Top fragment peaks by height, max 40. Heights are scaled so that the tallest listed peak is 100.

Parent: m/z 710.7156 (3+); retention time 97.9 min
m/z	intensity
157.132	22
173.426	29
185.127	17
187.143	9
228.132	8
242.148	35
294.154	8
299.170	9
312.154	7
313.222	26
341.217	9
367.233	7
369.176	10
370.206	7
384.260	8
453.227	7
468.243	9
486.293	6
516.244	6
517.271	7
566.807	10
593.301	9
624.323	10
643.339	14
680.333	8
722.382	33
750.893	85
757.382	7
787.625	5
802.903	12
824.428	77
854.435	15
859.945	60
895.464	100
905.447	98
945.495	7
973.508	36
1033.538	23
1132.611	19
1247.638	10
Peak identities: 157.132 a2 | 185.127 b2 | 228.132 int. GVA | 242.148 b3 | 299.170 int. GVAA | 312.154 int. PVD | 313.222 a4 | 341.217 b4 | 369.176 int. GPVD | 453.227 y8^2 | 517.271 y9^2 | 566.807 y10^2 | 593.301 y5 | 624.323 y11^2 | 680.333 y6 | 722.382 y13^2 | 750.893 y14^2 | 824.428 y15^2 | 859.945 y16^2 | 895.464 y17^2 | 905.447 y8 | 973.508 y19^2 | 1033.538 y9 | 1132.611 y10 | 1247.638 y11
Match: ALGVAAFGPVDVKPQSPTYGR (0.99)
Theoretical neutral mass: 2129.1269 Da | Mass error: -0.9 ppm | Share of listed intensity explained: 83% | Bond coverage: 13 of 20 | Observed mass: 2129.125 Da

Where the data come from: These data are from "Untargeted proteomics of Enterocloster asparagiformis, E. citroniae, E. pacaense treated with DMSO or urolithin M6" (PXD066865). Conditions of this sample: material: cell lysate; treatment: vehicle (DMSO); time: 4 h. The protein sample was treated with trypsin for digestion. Measurements were performed with Orbitrap Fusion as the instrument.